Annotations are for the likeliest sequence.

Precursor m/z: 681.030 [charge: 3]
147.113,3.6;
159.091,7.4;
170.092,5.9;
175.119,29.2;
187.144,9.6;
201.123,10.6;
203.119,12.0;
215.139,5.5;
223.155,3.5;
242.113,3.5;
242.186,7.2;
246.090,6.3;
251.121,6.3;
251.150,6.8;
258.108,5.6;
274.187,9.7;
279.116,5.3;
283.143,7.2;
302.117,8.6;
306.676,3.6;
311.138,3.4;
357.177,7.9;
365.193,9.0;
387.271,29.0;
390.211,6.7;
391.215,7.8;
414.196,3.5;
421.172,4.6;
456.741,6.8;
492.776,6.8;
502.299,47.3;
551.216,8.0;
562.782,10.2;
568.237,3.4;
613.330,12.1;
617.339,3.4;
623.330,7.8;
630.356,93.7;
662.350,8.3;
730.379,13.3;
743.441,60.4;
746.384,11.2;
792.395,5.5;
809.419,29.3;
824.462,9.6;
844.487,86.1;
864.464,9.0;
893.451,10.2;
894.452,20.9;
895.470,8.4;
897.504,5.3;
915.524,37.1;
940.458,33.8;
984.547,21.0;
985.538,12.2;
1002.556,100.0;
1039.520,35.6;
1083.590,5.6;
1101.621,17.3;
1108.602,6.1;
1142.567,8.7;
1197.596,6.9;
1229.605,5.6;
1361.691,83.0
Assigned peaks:
mz,ion
175.119,y1
274.187,y2
387.271,y3
502.299,y4
630.356,y5
743.441,y6
844.487,y7
915.524,y8
1002.556,y9
1101.621,y10
242.186,b2
662.350,b5
809.419,b6
940.458,b7
1039.520,b8
1197.596,b10
613.330,y5-NH3
306.676,y5-H2O²⁺
984.547,y9-H2O
985.538,y9-NH3
492.776,y9-H2O²⁺
792.395,b6-NH3
187.144,int(TL-CO)
215.139,int(TL)
251.121,int(FM-CO)
258.108,int(QE)
279.116,int(FM)
283.143,int(YF-CO)
311.138,int(YF)
357.177,int(LQD)
421.172,int(QEY)
568.237,int(QEYF)
Proposed peptide: LKQEYFMVSATLQDIVR [0.99]
Mods: none; Elemental formula: C92H149N23O27S; Monoisotopic mass: 2040.0714 Da; Explained intensity: 70%; Bond coverage: 13 of 16; Order taken from the database: L1-K2, Q3-Y5

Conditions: Sample species: Nematostella vectensis. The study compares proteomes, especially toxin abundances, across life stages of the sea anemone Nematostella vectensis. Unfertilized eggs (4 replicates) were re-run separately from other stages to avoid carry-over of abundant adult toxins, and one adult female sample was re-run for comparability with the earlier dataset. Proteins were subjected to digestion with trypsin. Recorded on Q Exactive. The peak lists were processed by MaxQuant, which moves fragments of known charge to their 1+ m/z.